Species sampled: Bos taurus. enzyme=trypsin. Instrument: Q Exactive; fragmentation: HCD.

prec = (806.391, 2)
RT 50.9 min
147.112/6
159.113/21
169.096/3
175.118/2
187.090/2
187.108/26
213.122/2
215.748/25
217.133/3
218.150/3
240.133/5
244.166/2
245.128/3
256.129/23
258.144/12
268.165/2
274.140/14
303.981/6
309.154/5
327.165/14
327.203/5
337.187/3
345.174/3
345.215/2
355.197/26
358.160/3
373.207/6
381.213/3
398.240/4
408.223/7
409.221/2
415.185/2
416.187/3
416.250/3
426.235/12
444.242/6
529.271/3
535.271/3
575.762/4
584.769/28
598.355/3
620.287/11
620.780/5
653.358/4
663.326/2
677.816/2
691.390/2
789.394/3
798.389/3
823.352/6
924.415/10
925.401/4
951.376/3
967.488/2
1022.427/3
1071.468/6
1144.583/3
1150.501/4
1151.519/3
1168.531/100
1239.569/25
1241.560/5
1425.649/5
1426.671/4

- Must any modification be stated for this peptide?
  Yes. Reportable: carbamidomethylation on C9.

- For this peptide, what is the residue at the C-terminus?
  Lysine, K.

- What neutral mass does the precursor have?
  The m/z less the proton mass (1.00728), all multiplied by 2, is 1610.767 Da.

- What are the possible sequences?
  1) SVSVAPFTC(cam)QTSEAK (confident)

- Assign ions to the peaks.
  147.11 y1, 218.15 y2, 535.27 y5, 663.33 y6, 823.35 y7, 924.42 y8, 1071.47 y9, 1168.53 y10, 584.77 y10++, 1239.57 y11, 620.29 y11++, 1425.65 y13, 187.11 b2, 274.14 b3, 373.21 b4, 444.24 b5, 1150.50 y10-H2O, 1151.52 y10-NH3, 575.76 y10-H2O++, 169.10 b2-H2O, 256.13 b3-H2O, 355.20 b4-H2O, 426.24 b5-H2O, 159.11 a2, 345.22 a4, 416.25 a5, 217.13 internal PF-CO, 240.13 internal SVA-H2O, 245.13 internal PF, 258.14 internal SVA, 268.17 internal VAP

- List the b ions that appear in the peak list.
  b2, b3, b4 and b5.